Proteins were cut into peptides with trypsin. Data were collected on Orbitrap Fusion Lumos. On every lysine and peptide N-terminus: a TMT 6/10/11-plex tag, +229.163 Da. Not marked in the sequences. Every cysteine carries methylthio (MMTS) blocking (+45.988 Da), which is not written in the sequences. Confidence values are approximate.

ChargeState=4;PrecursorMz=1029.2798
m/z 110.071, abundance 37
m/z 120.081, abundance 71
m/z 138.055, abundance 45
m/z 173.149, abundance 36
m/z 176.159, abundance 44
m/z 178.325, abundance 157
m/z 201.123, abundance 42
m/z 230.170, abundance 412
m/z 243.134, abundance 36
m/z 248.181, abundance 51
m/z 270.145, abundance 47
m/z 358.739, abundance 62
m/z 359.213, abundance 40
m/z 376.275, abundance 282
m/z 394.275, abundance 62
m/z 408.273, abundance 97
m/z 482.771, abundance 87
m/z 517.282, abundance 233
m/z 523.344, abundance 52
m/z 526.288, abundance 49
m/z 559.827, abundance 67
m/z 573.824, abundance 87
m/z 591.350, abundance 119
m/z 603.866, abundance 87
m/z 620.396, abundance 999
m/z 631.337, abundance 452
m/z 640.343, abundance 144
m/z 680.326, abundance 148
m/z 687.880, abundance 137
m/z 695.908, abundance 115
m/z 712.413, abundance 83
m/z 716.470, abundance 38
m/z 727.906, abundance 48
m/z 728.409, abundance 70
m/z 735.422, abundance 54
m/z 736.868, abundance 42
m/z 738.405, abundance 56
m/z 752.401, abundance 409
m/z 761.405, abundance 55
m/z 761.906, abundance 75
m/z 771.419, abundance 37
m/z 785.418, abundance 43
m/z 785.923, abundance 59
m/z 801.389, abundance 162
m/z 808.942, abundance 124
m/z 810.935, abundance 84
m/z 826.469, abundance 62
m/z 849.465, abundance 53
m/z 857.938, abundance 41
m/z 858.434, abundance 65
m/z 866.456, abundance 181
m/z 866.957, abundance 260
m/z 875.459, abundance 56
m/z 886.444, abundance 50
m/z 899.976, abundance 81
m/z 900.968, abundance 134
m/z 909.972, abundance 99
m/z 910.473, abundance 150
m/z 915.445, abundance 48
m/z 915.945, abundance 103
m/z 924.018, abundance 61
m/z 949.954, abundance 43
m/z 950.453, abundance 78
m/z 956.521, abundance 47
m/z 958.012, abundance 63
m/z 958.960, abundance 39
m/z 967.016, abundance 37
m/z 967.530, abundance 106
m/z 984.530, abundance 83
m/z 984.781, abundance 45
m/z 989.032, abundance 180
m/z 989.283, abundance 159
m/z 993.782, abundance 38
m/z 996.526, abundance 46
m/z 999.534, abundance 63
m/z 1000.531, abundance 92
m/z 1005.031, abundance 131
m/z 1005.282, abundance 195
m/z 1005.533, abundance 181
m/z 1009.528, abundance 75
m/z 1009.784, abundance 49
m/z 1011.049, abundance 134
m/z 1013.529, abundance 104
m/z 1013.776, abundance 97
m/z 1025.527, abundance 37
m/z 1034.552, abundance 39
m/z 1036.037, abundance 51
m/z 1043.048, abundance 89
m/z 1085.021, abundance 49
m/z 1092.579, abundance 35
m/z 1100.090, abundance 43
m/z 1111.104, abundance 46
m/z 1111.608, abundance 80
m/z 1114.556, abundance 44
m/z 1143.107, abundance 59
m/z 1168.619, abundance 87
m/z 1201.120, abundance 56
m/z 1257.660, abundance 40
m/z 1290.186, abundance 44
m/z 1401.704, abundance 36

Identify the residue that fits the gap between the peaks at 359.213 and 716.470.
gap=357.257; residue=lysine (K) with a TMT 6/10/11-plex tag; residue mass=357.258

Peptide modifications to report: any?
Yes. Mods: phosphorylation on S5 and oxidation on M20.

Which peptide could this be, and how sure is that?
1. EKVCS(+79.97)IDLEIDSLSSLLDDM(+15.99)TKNDPFK 0.99

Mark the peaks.
imm. F (120.081) | internal SL (201.123) | whole tag (230.170) | internal LE (243.134) | b2++ (358.739) | b1 (359.213) | y1 (376.275) | b3++ (408.273) | b4++ (482.771) | b5-H3PO4++ (517.282) | y2 (523.344) | b6-H3PO4++ (573.824) | y6++ (603.866) | y3 (620.396) | b7-H3PO4++ (631.337) | b7++ (680.326) | b8-H3PO4++ (687.880) | y8-CH4SO++ (695.908) | b2 (716.470) | y8++ (727.906) | y8++ isotope (728.409) | y4 (735.422) | b8++ (736.868) | b9-H3PO4++ (752.401) | y9++ (785.418) | y9++ isotope (785.923) | b9++ (801.389) | b10-H3PO4++ (808.942) | y5 (849.465) | b10++ (857.938) | b10++ isotope (858.434) | b11-H3PO4++ (866.456) | b11-H3PO4++ isotope (866.957) | b12-H3PO4++ (909.972) | b12-H3PO4++ isotope (910.473) | b11++ (915.445) | b11++ isotope (915.945) | b12-H2O++ (949.954) | b12-NH3++ (950.453) | b12++ (958.960) | y13-CH4SO++ (967.530) | y13++ (999.534) | y14-CH4SO++ (1011.049) | y14++ (1043.048) | y16-CH4SO++ (1111.104) | y16-CH4SO++ isotope (1111.608) | y16++ (1143.107)

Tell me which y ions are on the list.
y1, y2, y3, y4, y5, y6, y8, y9, y13, y14 and y16.

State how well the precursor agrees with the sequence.
The calculated m/z comes out at 1029.2769, for an error of +2.8 ppm.

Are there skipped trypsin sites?
2, on the C-terminal side of K2 and K22.

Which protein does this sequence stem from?
Zyxin (Zyx, Q62523), residues 140 to 166.